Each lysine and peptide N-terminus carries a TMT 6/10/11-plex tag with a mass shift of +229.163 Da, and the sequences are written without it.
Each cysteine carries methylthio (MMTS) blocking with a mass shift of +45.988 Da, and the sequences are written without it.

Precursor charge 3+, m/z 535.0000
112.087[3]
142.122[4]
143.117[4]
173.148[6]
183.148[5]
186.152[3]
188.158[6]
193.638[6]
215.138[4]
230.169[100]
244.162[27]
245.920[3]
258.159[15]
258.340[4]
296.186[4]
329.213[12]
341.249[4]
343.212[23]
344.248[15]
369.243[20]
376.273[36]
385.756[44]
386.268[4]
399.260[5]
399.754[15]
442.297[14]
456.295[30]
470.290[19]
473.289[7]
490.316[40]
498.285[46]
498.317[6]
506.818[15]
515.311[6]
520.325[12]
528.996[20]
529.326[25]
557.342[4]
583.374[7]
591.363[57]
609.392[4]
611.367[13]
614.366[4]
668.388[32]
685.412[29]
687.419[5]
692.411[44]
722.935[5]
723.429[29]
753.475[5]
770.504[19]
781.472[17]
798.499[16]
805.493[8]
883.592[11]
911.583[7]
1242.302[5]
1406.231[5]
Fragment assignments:
immonium R-NH3 112.087
b1²⁺ 193.638
internal LT 215.138
whole tag 230.169
b2²⁺ 258.159
y3²⁺ 296.186
b4²⁺ 343.212
y1 376.273
b1 386.268
b5²⁺ 399.754
b6²⁺ 456.295
y2-NH3 473.289
y2 490.316
b2-NH3 498.285
b7²⁺ 506.818
b2 515.311
p-H2O³⁺ 528.996
p-NH3³⁺ 529.326
b8²⁺ 557.342
y3 591.363
b3-NH3 611.367
b9²⁺ 614.366
b4-NH3 668.388
b4 685.412
y4 692.411
a5 770.504
b5-NH3 781.472
b5 798.499
y5 805.493
a6 883.592
b6 911.583
Matches:
1) REIGILTTNK (0.99)
Elemental formula: C65[13C]8H129N17[15N]2O20
Calculated monoisotopic mass: 1601.9870 Da
Matched intensity: 70%
Neutral mass: 1601.978 Da

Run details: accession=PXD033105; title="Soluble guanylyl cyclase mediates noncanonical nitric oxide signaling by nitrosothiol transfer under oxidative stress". Organisms in this study: Mus musculus and Rattus norvegicus. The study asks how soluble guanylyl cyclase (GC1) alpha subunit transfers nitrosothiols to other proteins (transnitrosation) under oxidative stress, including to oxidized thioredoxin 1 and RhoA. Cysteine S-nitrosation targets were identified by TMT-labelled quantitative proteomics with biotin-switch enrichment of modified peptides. Digestion: trypsin. The mass spectrometer used for acquisition was Q Exactive HF.